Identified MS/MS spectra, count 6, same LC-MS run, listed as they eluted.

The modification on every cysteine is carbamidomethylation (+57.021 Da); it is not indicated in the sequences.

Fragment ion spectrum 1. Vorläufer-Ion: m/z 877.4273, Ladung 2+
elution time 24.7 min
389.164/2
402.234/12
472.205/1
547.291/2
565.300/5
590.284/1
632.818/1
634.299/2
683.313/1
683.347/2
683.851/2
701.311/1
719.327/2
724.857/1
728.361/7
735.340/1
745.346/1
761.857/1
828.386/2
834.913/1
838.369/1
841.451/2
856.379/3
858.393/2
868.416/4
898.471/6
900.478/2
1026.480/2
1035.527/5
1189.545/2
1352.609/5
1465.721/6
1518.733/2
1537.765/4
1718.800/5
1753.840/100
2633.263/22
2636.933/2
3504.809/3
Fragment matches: b4 (389.164), y4 (402.234), b5-H2O (472.205), y5-H2O (547.291), y5 (565.300), y11^2 (632.818), y12^2 (683.347), y12^2 isotope (683.851), b7-H2O (701.311), b7 (719.327), y13-H2O^2 (724.857), y6 (728.361), a8 (828.386), b8-H2O (838.369), y7 (841.451), b8 (856.379), parent-H2O^2 (868.416), y8 (898.471), b10 (1026.480), y9 (1035.527), b11 (1189.545), b12 (1352.609), y14 (1537.765), parent (1753.840)
Possible sequences:
1) SEATTQTHGIYYPSAK (99%)
PTMs: none | Order taken from the database: S1-E2, A3-T4, Q6-T7, P13-K16

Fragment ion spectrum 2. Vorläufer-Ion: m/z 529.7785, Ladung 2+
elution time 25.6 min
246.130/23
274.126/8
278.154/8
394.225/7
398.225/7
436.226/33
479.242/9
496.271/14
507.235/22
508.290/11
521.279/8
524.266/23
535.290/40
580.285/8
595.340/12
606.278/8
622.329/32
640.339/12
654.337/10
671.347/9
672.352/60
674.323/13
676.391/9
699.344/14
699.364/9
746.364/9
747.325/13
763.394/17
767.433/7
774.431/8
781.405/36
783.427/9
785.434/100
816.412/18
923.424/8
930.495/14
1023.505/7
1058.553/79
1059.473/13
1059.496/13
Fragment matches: a2 (246.130), b2 (274.126), y2 (278.154), y4 (436.226), a4 (496.271), b4 (524.266), y5 (535.290), y6-H2O (654.337), y6 (672.352), b7-H2O (763.394), y7-H2O (767.433), b7 (781.405), y7 (785.434), parent (1058.553)
Possible sequences:
1) CILHVASMK (99%)
PTMs: only the fixed ones | Order taken from the database: C1-I2, A6-S7, M8-K9

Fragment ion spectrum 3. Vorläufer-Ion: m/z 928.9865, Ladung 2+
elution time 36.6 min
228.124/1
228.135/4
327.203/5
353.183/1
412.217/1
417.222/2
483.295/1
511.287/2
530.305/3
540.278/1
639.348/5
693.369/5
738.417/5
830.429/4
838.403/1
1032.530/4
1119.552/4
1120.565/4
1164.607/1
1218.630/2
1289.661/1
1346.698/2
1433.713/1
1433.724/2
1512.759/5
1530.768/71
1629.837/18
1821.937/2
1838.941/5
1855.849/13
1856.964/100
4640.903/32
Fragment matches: b2 (228.135), b3 (327.203), QVPS internal (412.217), y3 (417.222), a5 (483.295), b5 (511.287), b7 (639.348), y10 (1218.630), y11 (1289.661), y13 (1433.713), y14-H2O (1512.759), y14 (1530.768), y15 (1629.837), parent (1856.964)
Possible sequences:
1) VQVPSGAISTTHYVQNR (90%)
PTMs: none | Order taken from the database: V1-Q2, I8-V14, Q15-R17

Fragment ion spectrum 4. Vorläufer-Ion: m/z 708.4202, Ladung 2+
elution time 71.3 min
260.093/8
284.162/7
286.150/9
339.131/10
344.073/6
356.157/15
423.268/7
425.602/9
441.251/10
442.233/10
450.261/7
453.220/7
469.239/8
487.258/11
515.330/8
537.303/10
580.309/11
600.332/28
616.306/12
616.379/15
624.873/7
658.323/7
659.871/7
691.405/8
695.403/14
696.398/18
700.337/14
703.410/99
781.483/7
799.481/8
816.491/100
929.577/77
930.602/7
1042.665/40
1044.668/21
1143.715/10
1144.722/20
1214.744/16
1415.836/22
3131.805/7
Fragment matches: y2-NH3 (286.150), b4-H2O (356.157), b5-H2O (469.239), b5 (487.258), y4 (515.330), b6 (600.332), y5 (616.379), b7-H2O (695.403), b7-NH3 (696.398), y6 (703.410), y7 (816.491), y8 (929.577), y9 (1042.665), y10 (1143.715), y11 (1214.744)
Possible sequences:
1) NSATLLLSTIVQR (99%)
PTMs: none | Order taken from the database: N1-S2, I10-R13

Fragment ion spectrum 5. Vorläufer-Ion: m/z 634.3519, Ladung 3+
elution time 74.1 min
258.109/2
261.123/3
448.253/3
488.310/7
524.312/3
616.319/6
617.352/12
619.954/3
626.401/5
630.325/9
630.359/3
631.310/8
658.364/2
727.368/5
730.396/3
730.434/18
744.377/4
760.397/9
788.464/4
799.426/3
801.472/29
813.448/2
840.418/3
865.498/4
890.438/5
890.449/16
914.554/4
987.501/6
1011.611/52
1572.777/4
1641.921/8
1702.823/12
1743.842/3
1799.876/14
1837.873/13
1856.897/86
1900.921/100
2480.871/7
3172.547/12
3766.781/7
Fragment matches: y4 (488.310), PLALE internal (524.312), b5-NH3 (616.319), y5 (617.352), PYIQE internal (631.310), y6 (730.434), b6-NH3 (744.377), y7 (801.472), b7 (890.449), y8 (914.554), b8 (987.501), y9 (1011.611), y14 (1641.921)
Possible sequences:
1) MKPYIQEPLALELIDK (90%)
PTMs: none | Order taken from the database: M1-K2, P3-E7, L13-K16

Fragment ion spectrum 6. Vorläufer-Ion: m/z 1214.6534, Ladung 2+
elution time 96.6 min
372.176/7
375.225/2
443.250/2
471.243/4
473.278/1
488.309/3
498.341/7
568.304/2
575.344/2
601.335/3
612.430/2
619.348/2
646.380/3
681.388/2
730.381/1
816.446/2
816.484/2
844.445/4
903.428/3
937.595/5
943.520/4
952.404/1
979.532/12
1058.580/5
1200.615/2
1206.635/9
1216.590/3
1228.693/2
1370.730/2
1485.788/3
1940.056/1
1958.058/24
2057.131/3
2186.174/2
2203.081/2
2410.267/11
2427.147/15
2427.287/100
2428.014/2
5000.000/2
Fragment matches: b3 (372.176), y3 (375.225), a4 (443.250), b4 (471.243), VPLY internal (473.278), y4 (488.309), b5 (568.304), y5 (575.344), PLYVQ internal (601.335), y6 (646.380), b6 (681.388), PLYVQE internal (730.381), a7 (816.446), y8 (816.484), b7 (844.445), b8 (943.520), y18^2 (979.532), y10 (1058.580), b10 (1200.615), y12 (1228.693), b12 (1370.730), y14 (1485.788), y18-H2O (1940.056), y18 (1958.058), y19 (2057.131), y20 (2186.174)
Possible sequences:
1) LEEVPLYVQEAVNQGLASLVEK (99%)
PTMs: none | Order taken from the database: L1-E2, Q9-E10, A11-V12, N13-Q14, G15-L16, V20-K22

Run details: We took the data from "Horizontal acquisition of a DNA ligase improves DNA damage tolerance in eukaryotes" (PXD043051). Source organism: Adineta vaga. Conditions of this sample: material: whole animal soluble protein extract. Proteins were digested with trypsin. Acquisition was done on timsTOF Pro.